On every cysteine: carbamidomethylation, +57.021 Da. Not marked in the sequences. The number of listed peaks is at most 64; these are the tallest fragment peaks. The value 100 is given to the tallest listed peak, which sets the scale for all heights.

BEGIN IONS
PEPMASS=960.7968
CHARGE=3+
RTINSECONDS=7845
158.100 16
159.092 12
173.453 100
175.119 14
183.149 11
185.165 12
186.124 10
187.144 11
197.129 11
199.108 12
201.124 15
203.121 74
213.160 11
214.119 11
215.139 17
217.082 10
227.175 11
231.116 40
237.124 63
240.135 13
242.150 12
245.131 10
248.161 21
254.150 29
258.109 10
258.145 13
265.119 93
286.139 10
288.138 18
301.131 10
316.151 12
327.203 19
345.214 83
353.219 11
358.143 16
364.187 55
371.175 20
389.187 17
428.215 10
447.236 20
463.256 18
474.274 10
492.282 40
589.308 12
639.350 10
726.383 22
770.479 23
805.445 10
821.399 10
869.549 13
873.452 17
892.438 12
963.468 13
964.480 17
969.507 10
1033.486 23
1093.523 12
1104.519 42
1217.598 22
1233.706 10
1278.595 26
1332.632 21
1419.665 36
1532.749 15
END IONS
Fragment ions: 447.236 [y3], 589.308 [y5], 821.399 [y7], 892.438 [y8], 963.468 [y9], 1278.595 [y11], 265.119 [b2], 364.187 [b3], 463.256 [b4], 237.124 [a2], 286.139 [int(LGD)], 428.215 [int(GEIQ)], 159.092 [immonium W]
Best match: TYVVLGDGEIQEGQIWEAAMTAAHYK
Certainty: favoured, 75%
Could also be: TYVILGDGEVQEGQIWEAAMTAAHYK (outside chance, 10%)
The evidence is split between these peptides.

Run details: The specimen is from Fusobacterium nucleatum subsp. nucleatum ATCC 23726. Conditions of this sample: strain: ATCC 23726; material: cells; genome: NZ_CP028109.1. Cleavage enzyme: trypsin. Acquisition details: instrument Orbitrap Fusion, fragmentation HCD.